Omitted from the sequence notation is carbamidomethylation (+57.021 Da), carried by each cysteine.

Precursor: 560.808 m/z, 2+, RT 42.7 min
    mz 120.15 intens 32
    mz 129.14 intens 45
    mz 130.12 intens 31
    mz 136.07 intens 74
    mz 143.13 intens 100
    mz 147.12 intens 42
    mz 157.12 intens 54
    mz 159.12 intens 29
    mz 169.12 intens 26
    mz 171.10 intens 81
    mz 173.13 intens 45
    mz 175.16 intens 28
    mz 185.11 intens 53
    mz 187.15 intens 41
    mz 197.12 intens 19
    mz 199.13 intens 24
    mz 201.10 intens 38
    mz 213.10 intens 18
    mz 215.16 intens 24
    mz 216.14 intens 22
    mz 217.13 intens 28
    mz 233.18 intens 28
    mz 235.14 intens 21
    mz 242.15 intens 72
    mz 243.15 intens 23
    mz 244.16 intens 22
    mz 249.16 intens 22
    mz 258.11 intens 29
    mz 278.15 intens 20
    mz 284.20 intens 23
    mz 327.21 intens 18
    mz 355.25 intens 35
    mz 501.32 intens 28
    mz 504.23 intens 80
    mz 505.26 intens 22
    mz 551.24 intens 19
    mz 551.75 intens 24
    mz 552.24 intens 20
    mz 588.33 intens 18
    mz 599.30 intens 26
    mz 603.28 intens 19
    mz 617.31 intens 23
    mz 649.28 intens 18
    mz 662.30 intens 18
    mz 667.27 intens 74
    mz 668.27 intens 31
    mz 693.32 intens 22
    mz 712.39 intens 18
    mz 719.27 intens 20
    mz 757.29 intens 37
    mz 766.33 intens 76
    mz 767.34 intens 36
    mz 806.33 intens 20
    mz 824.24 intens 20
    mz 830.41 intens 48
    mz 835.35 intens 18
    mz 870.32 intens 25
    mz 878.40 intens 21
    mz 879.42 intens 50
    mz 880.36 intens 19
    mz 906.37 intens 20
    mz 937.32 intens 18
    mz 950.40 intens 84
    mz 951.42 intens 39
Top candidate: AVALVYPEMK
Confidence: high
PTMs: none
Calculated mass: 1119.5998 Da
Backbone bonds with an ion: 7 of 9
Measured neutral mass: 1119.601 Da
Order taken from the database: A1-V2, P7-E8
Ion assignments: a2 (143.13), y8 (950.40), b2 (171.10), y4 (504.23), y6 (766.33), imm(Y) (136.07), y5 (667.27), b3 (242.15), y7 (879.42), y1-H2O (129.14), y1 (147.12), y8 iso1 (951.42), y6 iso1 (767.34), b4 (355.25), y5 iso1 (668.27), b6-H2O (599.30), p-H2O 2+ (551.75), b6 (617.31), y4 iso1 (505.26), y2 (278.15), y7 iso1 (880.36), y5-H2O (649.28), a4 (327.21)

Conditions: The sample: organism: marine plankton community; material: filtered near-surface seawater particles. The digestion used trypsin. Data were collected on Orbitrap Fusion. Low-resolution MS/MS; allow 0.5 m/z on fragment masses.